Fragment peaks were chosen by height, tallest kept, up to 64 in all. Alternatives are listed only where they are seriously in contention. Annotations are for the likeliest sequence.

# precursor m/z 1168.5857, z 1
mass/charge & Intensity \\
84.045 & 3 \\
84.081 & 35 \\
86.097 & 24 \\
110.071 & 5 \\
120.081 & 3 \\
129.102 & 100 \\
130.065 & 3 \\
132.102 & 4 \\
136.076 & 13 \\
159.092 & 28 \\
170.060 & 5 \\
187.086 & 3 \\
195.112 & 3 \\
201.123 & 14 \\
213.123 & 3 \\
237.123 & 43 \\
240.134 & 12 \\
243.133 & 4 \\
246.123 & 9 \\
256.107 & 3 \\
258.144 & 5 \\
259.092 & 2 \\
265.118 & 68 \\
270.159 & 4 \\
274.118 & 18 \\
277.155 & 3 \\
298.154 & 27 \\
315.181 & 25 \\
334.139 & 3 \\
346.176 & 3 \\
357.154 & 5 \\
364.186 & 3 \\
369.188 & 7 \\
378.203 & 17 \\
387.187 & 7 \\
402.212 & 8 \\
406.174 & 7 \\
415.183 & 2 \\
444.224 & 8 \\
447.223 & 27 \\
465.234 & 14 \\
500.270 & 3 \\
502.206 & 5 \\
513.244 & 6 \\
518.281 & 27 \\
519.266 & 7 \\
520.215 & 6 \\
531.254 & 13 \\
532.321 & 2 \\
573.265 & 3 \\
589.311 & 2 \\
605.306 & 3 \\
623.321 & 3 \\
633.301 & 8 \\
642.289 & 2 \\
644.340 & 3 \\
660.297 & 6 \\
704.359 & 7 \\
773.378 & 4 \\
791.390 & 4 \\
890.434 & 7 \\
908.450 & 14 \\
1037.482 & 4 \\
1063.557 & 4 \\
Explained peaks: 132.102 is y1 +L | 518.281 is y4 +KEE | 704.359 is y5 +W | 791.390 is y6 +S | 265.118 is b2 +TY | 378.203 is b3 +I | 465.234 is b4 +S | 908.450 is b7 +WKE | 243.133 is y2-H2O | 500.270 is y4-H2O | 773.378 is y6-H2O | 447.223 is b4-H2O | 633.301 is b5-H2O | 890.434 is b7-H2O | 237.123 is a2 | 201.123 is internal IS | 240.134 is internal KE-H2O | 246.123 is internal SW-CO | 256.107 is internal SW-H2O | 258.144 is internal KE | 259.092 is internal EE | 274.118 is internal SW | 277.155 is internal YI | 315.181 is internal WK | 346.176 is internal YIS-H2O | 364.186 is internal YIS | 387.187 is internal KEE | 402.212 is internal SWK | 444.224 is internal WKE | 531.254 is internal SWKE | 573.265 is internal WKEE | 84.045 is immonium E-H2O | 84.081 is immonium K-NH3 | 86.097 is immonium L/I | 136.076 is immonium Y | 159.092 is immonium W
Putative IDs:
* TYISWKEEL | confident, 99%
Precursor error: -2.4 ppm
Matched intensity: 68%
Bond coverage: 6 of 8
Protein's organism: Homo sapiens
Observed mass: 1167.578 Da
Order not fixed by the main ion series: T1-Y2, K6-E7

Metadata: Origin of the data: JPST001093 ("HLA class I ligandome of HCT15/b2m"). Sample from Homo sapiens. The analysis was done without digesting the sample with a protease. The mass spectrometer used for acquisition was Q Exactive.